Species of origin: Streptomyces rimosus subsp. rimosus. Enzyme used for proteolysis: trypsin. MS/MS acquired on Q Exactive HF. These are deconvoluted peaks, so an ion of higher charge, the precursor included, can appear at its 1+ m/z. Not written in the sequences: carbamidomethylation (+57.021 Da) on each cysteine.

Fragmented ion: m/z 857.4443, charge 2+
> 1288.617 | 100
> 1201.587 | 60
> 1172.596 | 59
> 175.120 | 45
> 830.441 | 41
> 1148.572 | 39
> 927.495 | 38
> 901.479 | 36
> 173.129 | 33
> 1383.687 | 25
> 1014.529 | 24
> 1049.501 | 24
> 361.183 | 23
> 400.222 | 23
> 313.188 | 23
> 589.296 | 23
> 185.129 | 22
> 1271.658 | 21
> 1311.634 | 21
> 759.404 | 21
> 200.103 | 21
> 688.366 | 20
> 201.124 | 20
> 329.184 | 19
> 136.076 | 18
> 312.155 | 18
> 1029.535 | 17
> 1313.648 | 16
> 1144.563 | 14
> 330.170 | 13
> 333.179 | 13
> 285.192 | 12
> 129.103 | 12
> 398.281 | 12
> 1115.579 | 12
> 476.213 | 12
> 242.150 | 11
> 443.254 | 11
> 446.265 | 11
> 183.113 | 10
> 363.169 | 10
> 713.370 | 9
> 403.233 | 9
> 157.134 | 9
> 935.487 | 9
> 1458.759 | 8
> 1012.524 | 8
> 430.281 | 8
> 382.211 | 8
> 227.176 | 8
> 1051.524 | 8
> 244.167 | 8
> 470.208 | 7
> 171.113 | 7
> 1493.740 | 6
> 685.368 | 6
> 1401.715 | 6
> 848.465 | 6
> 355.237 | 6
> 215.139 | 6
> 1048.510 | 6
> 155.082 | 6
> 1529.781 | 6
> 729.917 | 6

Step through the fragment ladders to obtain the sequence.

Charge 2+ and m/z 857.4443 put the neutral mass of the precursor at 1712.874 Da.

The y-ion series, read from the C-terminus, with a start of 19.018 (water plus a proton):
y1 175.120: +156.102 = R
y(n) 361.183: +186.063 = a gap that may be W, or A + D, or E + G (this step gives no order)
y(n) 476.213: +115.030 = D
y(n) 589.296: +113.083 = L/I
y(n) 688.366: +99.070 = V
y(n) 759.404: +71.038 = A
y(n) 830.441: +71.037 = A
y(n) 901.479: +71.038 = A
y(n) 1029.535: +128.056 = Q
y(n) 1144.563: +115.028 = D
y(n) 1201.587: +57.024 = G
y(n) 1288.617: +87.030 = S
y(n) 1401.715: +113.098 = L/I
From the final y ion to the full peptide (MH+): 312.17 = residues not identified by this step

b ions read from the N-terminal end; the starting point is a proton (1.007):
b2 185.129: +184.122 = a gap that may be A + L/I (this step gives no order)
b(n) 313.188: +128.059 = a gap that may be Q, or A + G (this step gives no order)

These singly charged ions give only part of the sequence: [184.122 Da][128.059 Da]LSGDQAAAVLD[186.063 Da]R. L stands for leucine or isoleucine, which have the same mass.

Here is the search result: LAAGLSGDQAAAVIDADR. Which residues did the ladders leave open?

- LA: calculated 184.121, observed 184.122
- AG: calculated 128.059, observed 128.059
- AD: calculated 186.064, observed 186.063
Whole peptide: calculated 1712.869 Da, measured 1712.874.

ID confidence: 99%
Peak identities: y1 at 175.120; y3 at 361.183; y4 at 476.213; y5 at 589.296; y6 at 688.366; y7 at 759.404; y8 at 830.441; y9 at 901.479; y10 at 1029.535; y11 at 1144.563; y12 at 1201.587; y13 at 1288.617; y14 at 1401.715; b2 at 185.129; b4 at 313.188; y14-18 at 1383.687; a2 at 157.134; a4 at 285.192; int(GL) at 171.113; int(LS-28) at 173.129; int(LS-18) at 183.113; int(QA) at 200.103; int(LS) at 201.124; int(AGL) at 242.150; int(AGLS) at 329.184; int(AAVI) at 355.237